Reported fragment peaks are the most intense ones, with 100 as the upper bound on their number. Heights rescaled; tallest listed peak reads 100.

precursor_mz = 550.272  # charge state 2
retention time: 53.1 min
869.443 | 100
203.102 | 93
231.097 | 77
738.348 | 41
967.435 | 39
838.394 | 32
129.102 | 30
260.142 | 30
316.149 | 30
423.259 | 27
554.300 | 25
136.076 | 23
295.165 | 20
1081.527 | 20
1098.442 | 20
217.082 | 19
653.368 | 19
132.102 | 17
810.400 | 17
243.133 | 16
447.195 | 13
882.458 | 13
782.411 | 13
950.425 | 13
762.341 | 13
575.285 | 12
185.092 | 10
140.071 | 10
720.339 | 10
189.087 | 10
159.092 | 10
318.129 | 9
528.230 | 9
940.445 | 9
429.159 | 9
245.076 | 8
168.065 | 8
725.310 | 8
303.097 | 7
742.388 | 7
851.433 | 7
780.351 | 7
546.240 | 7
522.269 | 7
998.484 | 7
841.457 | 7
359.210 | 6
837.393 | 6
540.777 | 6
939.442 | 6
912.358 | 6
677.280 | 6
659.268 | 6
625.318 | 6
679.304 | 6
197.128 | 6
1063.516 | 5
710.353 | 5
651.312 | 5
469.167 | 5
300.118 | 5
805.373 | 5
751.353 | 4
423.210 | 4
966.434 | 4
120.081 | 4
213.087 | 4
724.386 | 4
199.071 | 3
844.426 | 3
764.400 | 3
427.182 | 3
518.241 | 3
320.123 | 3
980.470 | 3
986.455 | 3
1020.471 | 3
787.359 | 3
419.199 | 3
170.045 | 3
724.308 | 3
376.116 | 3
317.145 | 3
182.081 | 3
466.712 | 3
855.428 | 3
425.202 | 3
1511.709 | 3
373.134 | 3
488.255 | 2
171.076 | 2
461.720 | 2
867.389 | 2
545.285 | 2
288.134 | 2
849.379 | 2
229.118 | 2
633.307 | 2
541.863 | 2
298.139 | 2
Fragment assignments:
y1: 132.10
y2: 295.17
y3: 423.26
y4: 554.30
y5: 653.37
y6: 782.41
y7: 869.44
y8: 998.48
b2: 231.10
b3: 318.13
b5: 546.24
b6: 677.28
b7: 805.37
y6-18: 764.40
y7-18: 851.43
y8-18: 980.47
b2-18: 213.09
b3-18: 300.12
b4-18: 429.16
b5-18: 528.23
b6-18: 659.27
b7-18: 787.36
b8-18: 950.43
a2: 203.10
a5: 518.24
internal-ES-28: 189.09
internal-ES-18: 199.07
internal-ES: 217.08
internal-EV: 229.12
internal-MK: 260.14
internal-SEV-18: 298.14
internal-SEV: 316.15
internal-VMK: 359.21
internal-EVMK: 488.26
immonium Y: 136.08
Peptide call: TESEVMKYI
Confidence: confident
Theoretical neutral mass: 1098.5267 Da; Explained intensity: 54%; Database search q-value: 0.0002; Order taken from the database: none

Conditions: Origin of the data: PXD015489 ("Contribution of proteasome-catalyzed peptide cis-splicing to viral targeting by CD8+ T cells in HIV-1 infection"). Species of origin: Homo sapiens. Sample conditions: strain: C8166; material: T cell line cells; treatment: uninfected; extract: HLA class I-bound peptides (W6/32 immunoprecipitation). Note that the peptides were measured with no protease digestion. The mass spectrometer used for acquisition was Orbitrap Fusion Lumos.